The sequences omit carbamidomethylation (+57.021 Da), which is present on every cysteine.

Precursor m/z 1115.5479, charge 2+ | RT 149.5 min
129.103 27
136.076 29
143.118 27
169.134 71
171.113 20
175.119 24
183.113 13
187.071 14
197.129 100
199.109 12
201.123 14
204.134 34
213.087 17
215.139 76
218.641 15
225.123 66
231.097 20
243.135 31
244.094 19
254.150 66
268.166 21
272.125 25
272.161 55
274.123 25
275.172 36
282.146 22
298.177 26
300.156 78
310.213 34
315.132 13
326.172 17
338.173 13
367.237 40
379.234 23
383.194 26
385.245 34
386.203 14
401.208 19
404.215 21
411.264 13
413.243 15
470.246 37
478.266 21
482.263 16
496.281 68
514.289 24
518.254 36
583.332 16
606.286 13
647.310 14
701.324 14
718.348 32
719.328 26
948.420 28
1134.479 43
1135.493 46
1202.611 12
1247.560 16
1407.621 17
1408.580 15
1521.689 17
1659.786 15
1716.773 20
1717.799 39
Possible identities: {"ELGLTPVLCIGETEAENEAGK": "high, 99%"}
Formula: C94H156N24O36S
Monoisotopic mass: 2229.0835 Da
Share of listed intensity explained: 50%
Bonds covered: 14 of 20
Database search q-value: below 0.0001
Species: Proteus mirabilis
Neutral mass: 2229.081 Da
Identified fragments: 204.134 -> y2, 275.172 -> y3, 404.215 -> y4, 518.254 -> y5, 647.310 -> y6, 718.348 -> y7, 948.420 -> y9, 1134.479 -> y11, 1247.560 -> y12, 1407.621 -> y13, 243.135 -> b2, 300.156 -> b3, 413.243 -> b4, 514.289 -> b5, 129.103 -> y1-H2O, 386.203 -> y4-H2O, 225.123 -> b2-H2O, 282.146 -> b3-H2O, 496.281 -> b5-H2O, 215.139 -> a2, 272.161 -> a3, 385.245 -> a4, 298.177 -> internal TPV, 310.213 -> internal PVL, 315.132 -> internal AEN, 411.264 -> internal LTPV, 470.246 -> internal PVLC, 583.332 -> internal PVLCI

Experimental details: The study's record names Candida albicans and Proteus mirabilis HI4320. Conditions of this sample: strain: HI4320; medium: KBM cell culture medium; treatment: none (unconditioned medium); time: 5 h. Peptides were generated by digestion with trypsin. Tandem mass spectra were obtained on Q Exactive HF.